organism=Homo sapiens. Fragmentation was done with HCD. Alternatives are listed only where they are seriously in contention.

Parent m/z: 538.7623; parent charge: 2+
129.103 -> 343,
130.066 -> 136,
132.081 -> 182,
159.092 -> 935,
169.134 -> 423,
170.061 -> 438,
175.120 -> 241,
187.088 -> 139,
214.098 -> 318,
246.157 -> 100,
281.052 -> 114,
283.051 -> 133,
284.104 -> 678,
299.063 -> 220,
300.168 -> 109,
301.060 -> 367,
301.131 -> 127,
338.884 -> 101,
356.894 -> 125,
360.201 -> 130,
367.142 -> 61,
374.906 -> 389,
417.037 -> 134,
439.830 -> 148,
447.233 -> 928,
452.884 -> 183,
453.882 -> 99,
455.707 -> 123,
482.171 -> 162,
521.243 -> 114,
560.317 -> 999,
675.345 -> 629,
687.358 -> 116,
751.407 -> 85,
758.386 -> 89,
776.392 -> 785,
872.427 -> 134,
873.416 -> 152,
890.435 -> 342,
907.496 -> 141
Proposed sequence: WNTDISNAR - 99%
Modified residues: none | Chemical formula: C45H69N15O16 | Species: Homo sapiens | Precursor neutral mass: 1075.510 Da
Fragment assignments:
129.103 -> 343 <none>,
130.066 -> 136 <none>,
132.081 -> 182 <none>,
159.092 -> 935 <imm W>,
169.134 -> 423 <none>,
170.061 -> 438 <none>,
175.120 -> 241 <y1>,
187.088 -> 139 <none>,
214.098 -> 318 <none>,
246.157 -> 100 <y2>,
281.052 -> 114 <none>,
283.051 -> 133 <none>,
284.104 -> 678 <b2-NH3>,
299.063 -> 220 <none>,
300.168 -> 109 <none>,
301.060 -> 367 <none>,
301.131 -> 127 <b2>,
338.884 -> 101 <none>,
356.894 -> 125 <none>,
360.201 -> 130 <y3>,
367.142 -> 61 <none>,
374.906 -> 389 <none>,
417.037 -> 134 <none>,
439.830 -> 148 <none>,
447.233 -> 928 <y4>,
452.884 -> 183 <none>,
453.882 -> 99 <none>,
455.707 -> 123 <none>,
482.171 -> 162 <none>,
521.243 -> 114 <none>,
560.317 -> 999 <y5>,
675.345 -> 629 <y6>,
687.358 -> 116 <none>,
751.407 -> 85 <none>,
758.386 -> 89 <y7-H2O>,
776.392 -> 785 <y7>,
872.427 -> 134 <y8-H2O>,
873.416 -> 152 <y8-NH3>,
890.435 -> 342 <y8>,
907.496 -> 141 <none>